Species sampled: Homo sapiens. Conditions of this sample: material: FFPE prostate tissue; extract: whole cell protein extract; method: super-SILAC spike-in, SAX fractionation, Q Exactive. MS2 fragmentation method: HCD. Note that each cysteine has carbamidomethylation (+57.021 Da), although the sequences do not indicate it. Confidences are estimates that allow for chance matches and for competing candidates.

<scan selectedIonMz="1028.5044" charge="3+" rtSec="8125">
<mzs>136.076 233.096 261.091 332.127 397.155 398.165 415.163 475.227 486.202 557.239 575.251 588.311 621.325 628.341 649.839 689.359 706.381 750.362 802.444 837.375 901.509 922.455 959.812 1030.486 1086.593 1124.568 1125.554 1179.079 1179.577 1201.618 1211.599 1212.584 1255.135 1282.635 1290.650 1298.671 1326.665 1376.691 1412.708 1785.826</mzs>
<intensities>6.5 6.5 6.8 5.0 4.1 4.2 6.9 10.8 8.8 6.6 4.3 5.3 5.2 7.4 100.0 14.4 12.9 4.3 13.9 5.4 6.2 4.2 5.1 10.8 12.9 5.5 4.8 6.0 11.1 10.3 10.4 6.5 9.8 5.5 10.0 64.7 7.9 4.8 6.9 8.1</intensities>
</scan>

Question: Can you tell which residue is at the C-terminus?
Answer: R, that is, arginine.

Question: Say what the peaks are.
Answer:
- immonium Y, 136.08
- a2, 233.10
- b2, 261.09
- b3, 332.13
- internal PDGQ, 398.17
- b4-H2O, 415.16
- y4, 475.23
- b5-H2O, 486.20
- b6-H2O, 557.24
- b6, 575.25
- y5, 588.31
- y12^2+, 649.84
- y6, 689.36
- y13^2+, 706.38
- y7, 802.44
- y8, 901.51
- y10, 1086.59
- y20^2+, 1124.57
- y11, 1201.62
- y22^2+, 1211.60
- y23^2+, 1255.14
- y24^2+, 1290.65
- y12, 1298.67
- y26^2+, 1376.69
- b17, 1785.83

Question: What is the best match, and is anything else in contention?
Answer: EMATAASSSSLEKSYELPDGQVITIGNER
Confidence: 99%

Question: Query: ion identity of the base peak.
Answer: The ion y12^2+ gives the peak at m/z 649.839; it corresponds to the last 12 residues (PDGQVITIGNER), charge 2+.

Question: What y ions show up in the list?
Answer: y4, y5, y6, y7, y8, y10, y11, y12, y13, y20, y22, y23, y24 and y26.